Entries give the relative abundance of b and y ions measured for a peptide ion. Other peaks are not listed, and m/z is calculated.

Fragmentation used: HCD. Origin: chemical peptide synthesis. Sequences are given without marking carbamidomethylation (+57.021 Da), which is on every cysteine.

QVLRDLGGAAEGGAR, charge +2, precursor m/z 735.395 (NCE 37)
175.12 775 y1
228.13 363 b2
246.16 24 y2
341.22 71 b3
360.20 999 y4
420.24 29 b8^2+
455.76 121 b9^2+
489.24 114 y5
491.28 26 b10^2+
497.32 128 b4
560.28 157 y6
565.29 41 y12^2+
584.31 30 b12^2+
612.35 453 b5
621.83 109 y13^2+
631.32 81 y7
671.37 175 y14^2+
688.34 249 y8
725.43 32 b6
745.36 946 y9
782.45 32 b7
839.47 107 b8
858.44 891 y10
910.51 184 b9
973.47 767 y11
981.55 220 b10
1110.59 401 b11
1167.61 97 b12
1224.63 88 b13
1295.67 118 b14

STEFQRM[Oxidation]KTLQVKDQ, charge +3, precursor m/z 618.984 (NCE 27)
147.08 973 y1
189.09 789 b2
262.10 985 y2
318.13 374 b3
365.71 96 y6^2+
390.20 646 y3
416.23 94 y7^2+
465.20 116 b4
480.28 87 y8^2+
489.27 616 y4
512.75 288 b8^2+
553.80 46 y9^2+
563.27 925 b9^2+
617.33 749 y5
619.81 332 b10^2+
631.85 254 y10^2+
683.84 309 b11^2+
695.88 361 y11^2+
730.41 743 y6
733.38 579 b12^2+
749.36 80 b6
769.41 759 y12^2+
797.42 877 b13^2+
831.46 552 y7
833.93 999 y13^2+
854.94 756 b14^2+
896.39 91 b7
1024.49 172 b8
1125.54 51 b9
1238.62 50 b10
1366.68 48 b11

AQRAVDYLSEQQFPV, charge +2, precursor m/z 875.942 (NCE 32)
200.10 11 b2
215.14 999 y2
356.20 30 b3
362.21 127 y3
402.70 12 b7^2+
427.24 12 b4
459.25 25 b8^2+
502.76 25 b9^2+
526.31 80 b5
567.28 30 b10^2+
631.31 48 b11^2+
641.34 221 b6
695.34 72 b12^2+
768.88 61 b13^2+
804.40 122 b7
917.48 259 b8
1004.52 96 b9
1133.56 172 b10
1261.62 109 b11
1389.68 161 b12
1536.74 192 b13

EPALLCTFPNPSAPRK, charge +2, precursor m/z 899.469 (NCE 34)
147.11 91 y1
227.10 36 b2
298.14 138 b3
303.21 62 y2
400.27 169 y3
411.22 127 b4
433.75 47 y8^2+
471.30 47 y4
507.28 48 y9^2+
524.31 70 b5
655.39 318 y6
694.36 32 y12^2+
750.90 34 y13^2+
769.43 60 y7
834.95 33 y15^2+
866.48 999 y8
1013.55 312 y9
1114.60 421 y10
1274.63 871 y11
1387.72 456 y12
1500.80 109 y13
1571.84 55 y14

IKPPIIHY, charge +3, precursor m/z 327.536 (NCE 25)
170.12 4 b3^2+
182.08 122 y1
216.62 4 y3^2+
218.65 21 b4^2+
242.19 85 b2
275.19 7 b5^2+
319.14 730 y2
321.68 78 y5^2+
339.24 84 b3
370.21 716 y6^2+
400.26 9 b7^2+
432.22 746 y3
434.26 999 y7^2+
436.29 65 b4
545.31 149 y4
549.38 88 b5
642.36 358 y5
662.46 8 b6
739.41 338 y6

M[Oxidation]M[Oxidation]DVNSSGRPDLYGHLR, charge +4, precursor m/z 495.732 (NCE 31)
175.12 204 y1
213.13 217 y3^2+
241.65 171 y4^2+
288.20 412 y2
295.08 151 b2
323.18 211 y5^2+
379.72 117 y6^2+
395.22 79 y10^3+
410.11 114 b3
424.23 83 y11^3+
425.26 223 y3
453.24 146 y12^3+
482.28 931 y4
485.76 72 y8^2+
491.25 175 y13^3+
505.71 24 b9^2+
509.17 111 b4
524.27 98 y14^3+
562.62 56 y15^3+
592.32 448 y10^2+
611.63 30 y16^3+
611.74 208 b11^2+
623.22 53 b5
635.84 624 y11^2+
645.35 234 y5
668.29 113 b12^2+
679.35 816 y12^2+
736.37 999 y13^2+
758.43 76 y6
785.91 69 y14^2+
843.42 39 y15^2+
970.51 69 y8

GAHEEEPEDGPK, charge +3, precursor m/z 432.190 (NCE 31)
129.07 214 b2
147.11 337 y1
244.17 149 y2
266.12 149 b3
301.19 658 y3
321.66 537 y6^2+
416.21 474 y4
524.21 319 b5
545.26 272 y5
642.31 999 y6
653.25 331 b6

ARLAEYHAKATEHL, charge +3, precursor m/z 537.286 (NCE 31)
132.10 91 y1
228.15 55 b2
269.16 443 y2
385.21 187 y7^2+
398.20 71 y3
421.22 999 b7^2+
453.74 204 y8^2+
456.74 397 b8^2+
499.25 90 y4
520.79 220 b9^2+
535.27 449 y9^2+
541.31 719 b5
556.30 156 b10^2+
570.29 307 y5
606.83 122 b11^2+
671.35 488 b12^2+
691.86 110 y12^2+
698.38 415 y6
704.37 809 b6
739.88 222 b13^2+
769.42 533 y7
841.43 206 b7
912.47 194 b8

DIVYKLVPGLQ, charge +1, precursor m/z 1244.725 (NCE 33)
147.08 62 y1
229.12 273 b2
260.16 32 y2
328.19 758 b3
414.23 330 y4
491.25 265 b4
513.30 84 y5
619.34 189 b5
732.43 999 b6
754.48 29 y7
831.50 484 b7
917.55 19 y8
928.55 21 b8
1098.66 33 b10

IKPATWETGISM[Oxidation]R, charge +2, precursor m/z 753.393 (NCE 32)
175.12 320 y1
242.19 258 b2
409.19 83 y3
579.29 252 y5
632.80 988 y11^2+
680.34 434 y6
696.85 300 y12^2+
809.38 439 y7
995.46 370 y8
1096.51 498 y9
1167.55 329 y10
1264.60 999 y11

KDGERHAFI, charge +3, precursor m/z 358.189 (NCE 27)
132.10 700 y1
279.17 227 y2
362.18 496 b6^2+
397.70 999 b7^2+
471.23 322 b8^2+
472.73 112 y8^2+
586.29 67 b5
794.39 116 b7

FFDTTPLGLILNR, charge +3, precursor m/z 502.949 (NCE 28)
175.12 105 y1
258.17 169 y4^2+
289.16 197 y2
295.14 76 b2
314.71 30 y5^2+
402.25 997 y3
448.29 157 y8^2+
515.33 763 y4
612.27 122 b5
628.41 170 y5
685.44 999 y6
798.52 126 y7
895.57 118 y8
992.51 27 b9

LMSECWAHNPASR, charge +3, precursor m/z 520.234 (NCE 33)
175.12 86 y1
215.62 12 y4^2+
245.13 149 b2
262.15 44 y2
332.16 22 b3
333.19 22 y3
341.17 84 y6^2+
376.69 47 y7^2+
430.24 491 y4
469.73 85 y8^2+
544.28 351 y5
549.75 341 y9^2+
614.27 101 y10^2+
649.28 64 b11^2+
657.79 999 y11^2+
681.34 448 y6
723.31 310 y12^2+
752.38 343 y7
938.46 144 y8
1098.49 54 y9
1227.53 7 y10